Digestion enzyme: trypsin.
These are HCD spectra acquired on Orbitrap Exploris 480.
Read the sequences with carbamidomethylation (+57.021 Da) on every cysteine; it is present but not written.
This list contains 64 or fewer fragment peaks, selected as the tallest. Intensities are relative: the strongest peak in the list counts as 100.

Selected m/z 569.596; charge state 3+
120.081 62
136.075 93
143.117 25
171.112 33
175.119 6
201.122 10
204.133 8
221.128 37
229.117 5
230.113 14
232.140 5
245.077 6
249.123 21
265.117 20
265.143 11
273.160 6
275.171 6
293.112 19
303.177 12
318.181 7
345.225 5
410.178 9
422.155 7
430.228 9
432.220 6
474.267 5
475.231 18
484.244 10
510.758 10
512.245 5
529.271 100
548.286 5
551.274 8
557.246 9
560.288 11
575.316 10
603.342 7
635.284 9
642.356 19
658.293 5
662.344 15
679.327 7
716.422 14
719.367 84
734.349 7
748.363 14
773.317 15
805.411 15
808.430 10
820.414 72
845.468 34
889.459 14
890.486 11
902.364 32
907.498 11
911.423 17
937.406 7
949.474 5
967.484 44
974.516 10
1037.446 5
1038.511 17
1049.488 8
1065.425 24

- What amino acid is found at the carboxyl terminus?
  R = arginine.

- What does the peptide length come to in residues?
  A total of 14 residues.

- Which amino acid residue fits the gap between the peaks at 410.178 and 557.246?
  A gap of 147.068 fits phenylalanine (F), residue mass 147.068.

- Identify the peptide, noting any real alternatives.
  HSGQFTDEYLPEQR (99%)

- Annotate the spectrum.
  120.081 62 imm(F)
136.075 93 imm(Y)
143.117 25 unknown
171.112 33 unknown
175.119 6 y1
201.122 10 unknown
204.133 8 unknown
221.128 37 unknown
229.117 5 unknown
230.113 14 unknown
232.140 5 unknown
245.077 6 unknown
249.123 21 unknown
265.117 20 unknown
265.143 11 y4^2
273.160 6 unknown
275.171 6 unknown
293.112 19 unknown
303.177 12 y2
318.181 7 unknown
345.225 5 unknown
410.178 9 b4
422.155 7 unknown
430.228 9 unknown
432.220 6 y3
474.267 5 unknown
475.231 18 unknown
484.244 10 unknown
510.758 10 unknown
512.245 5 y4-NH3
529.271 100 y4
548.286 5 unknown
551.274 8 unknown
557.246 9 b5
560.288 11 unknown
575.316 10 unknown
603.342 7 unknown
635.284 9 unknown
642.356 19 y5
658.293 5 b6
662.344 15 unknown
679.327 7 unknown
716.422 14 unknown
719.367 84 unknown
734.349 7 unknown
748.363 14 unknown
773.317 15 b7
805.411 15 y6
808.430 10 unknown
820.414 72 unknown
845.468 34 unknown
889.459 14 unknown
890.486 11 unknown
902.364 32 b8
907.498 11 unknown
911.423 17 unknown
937.406 7 unknown
949.474 5 unknown
967.484 44 unknown
974.516 10 unknown
1037.446 5 unknown
1038.511 17 unknown
1049.488 8 y8
1065.425 24 b9